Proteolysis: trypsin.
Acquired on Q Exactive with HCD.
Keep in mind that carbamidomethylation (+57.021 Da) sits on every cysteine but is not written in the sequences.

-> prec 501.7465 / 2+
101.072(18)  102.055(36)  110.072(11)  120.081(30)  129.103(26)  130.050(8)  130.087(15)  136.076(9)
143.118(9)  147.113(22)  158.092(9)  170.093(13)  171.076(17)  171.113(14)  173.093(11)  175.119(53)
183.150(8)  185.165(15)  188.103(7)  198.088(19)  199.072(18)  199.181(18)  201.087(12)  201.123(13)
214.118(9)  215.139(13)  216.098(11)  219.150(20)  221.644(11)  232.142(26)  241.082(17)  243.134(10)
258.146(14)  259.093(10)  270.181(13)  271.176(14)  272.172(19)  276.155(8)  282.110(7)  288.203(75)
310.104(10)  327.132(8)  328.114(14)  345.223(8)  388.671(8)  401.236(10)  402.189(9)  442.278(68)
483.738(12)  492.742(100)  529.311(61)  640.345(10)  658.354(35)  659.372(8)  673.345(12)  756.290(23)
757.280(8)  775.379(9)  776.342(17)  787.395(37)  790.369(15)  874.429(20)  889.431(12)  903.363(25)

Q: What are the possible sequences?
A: QSEESPIGR
Certainty: 99%

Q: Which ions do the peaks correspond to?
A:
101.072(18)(a1+)  102.055(36)(immonium E)  110.072(11)(unassigned)  120.081(30)(unassigned)  129.103(26)(unassigned)  130.050(8)(unassigned)  130.087(15)(unassigned)  136.076(9)(unassigned)
143.118(9)(internal-IG-CO)  147.113(22)(unassigned)  158.092(9)(y1-NH3+)  170.093(13)(unassigned)  171.076(17)(unassigned)  171.113(14)(internal-IG)  173.093(11)(unassigned)  175.119(53)(y1+)
183.150(8)(unassigned)  185.165(15)(unassigned)  188.103(7)(a2+)  198.088(19)(b2-H2O+)  199.072(18)(b2-NH3+)  199.181(18)(unassigned)  201.087(12)(unassigned)  201.123(13)(unassigned)
214.118(9)(unassigned)  215.139(13)(unassigned)  216.098(11)(b2+)  219.150(20)(unassigned)  221.644(11)(y4++)  232.142(26)(y2+)  241.082(17)(internal-EE-H2O)  243.134(10)(unassigned)
258.146(14)(unassigned)  259.093(10)(internal-EE)  270.181(13)(unassigned)  271.176(14)(unassigned)  272.172(19)(unassigned)  276.155(8)(unassigned)  282.110(7)(unassigned)  288.203(75)(unassigned)
310.104(10)(unassigned)  327.132(8)(b3-H2O+)  328.114(14)(b3-NH3+)  345.223(8)(y3+)  388.671(8)(unassigned)  401.236(10)(unassigned)  402.189(9)(unassigned)  442.278(68)(y4+)
483.738(12)(unassigned)  492.742(100)(p-H2O++)  529.311(61)(y5+)  640.345(10)(y6-H2O+)  658.354(35)(y6+)  659.372(8)(unassigned)  673.345(12)(unassigned)  756.290(23)(unassigned)
757.280(8)(unassigned)  775.379(9)(unassigned)  776.342(17)(unassigned)  787.395(37)(y7+)  790.369(15)(unassigned)  874.429(20)(y8+)  889.431(12)(unassigned)  903.363(25)(unassigned)